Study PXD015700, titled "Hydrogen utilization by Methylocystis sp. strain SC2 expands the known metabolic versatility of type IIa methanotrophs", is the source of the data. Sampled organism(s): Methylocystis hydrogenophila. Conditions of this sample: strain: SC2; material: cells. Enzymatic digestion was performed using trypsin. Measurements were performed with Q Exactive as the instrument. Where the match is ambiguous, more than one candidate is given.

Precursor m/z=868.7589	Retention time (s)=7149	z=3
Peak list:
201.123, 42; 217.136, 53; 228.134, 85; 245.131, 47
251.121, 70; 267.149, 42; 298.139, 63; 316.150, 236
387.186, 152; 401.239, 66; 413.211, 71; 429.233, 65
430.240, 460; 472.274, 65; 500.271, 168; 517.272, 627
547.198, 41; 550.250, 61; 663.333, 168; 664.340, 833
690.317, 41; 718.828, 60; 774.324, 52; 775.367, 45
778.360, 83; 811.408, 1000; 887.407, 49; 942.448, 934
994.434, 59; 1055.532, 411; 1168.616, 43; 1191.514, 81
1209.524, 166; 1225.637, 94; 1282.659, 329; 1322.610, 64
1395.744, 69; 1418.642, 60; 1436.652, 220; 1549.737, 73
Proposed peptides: {"LSDLAYDTDSQIGGLLMFFSPTGR": 0.99}
Mods: none
Matched intensity: 94%
Cleavages seen: 17 of 23
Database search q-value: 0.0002
Peak labels: 811.41 = y7, 942.45 = y8, 664.34 = y6, 517.27 = y5, 430.24 = y4, 1055.53 = y9, 1282.66 = y12, 316.15 = b3, 1436.65 = b14, 663.33 = b6, 500.27 = b5, 1209.52 = b11, 387.19 = internal-SDLA, 1225.64 = y11, 228.13 = internal-IGG, 778.36 = b7, 1191.51 = b11-H2O, 1549.74 = b15, 413.21 = y4-NH3, 1395.74 = y13, 401.24 = a4, 472.27 = a5, 429.23 = b4, 1322.61 = b12, 298.14 = b3-H2O, 1418.64 = b14-H2O, 994.43 = b9, 217.14 = internal-LM-CO, 245.13 = internal-LM, 1168.62 = y10, 201.12 = b2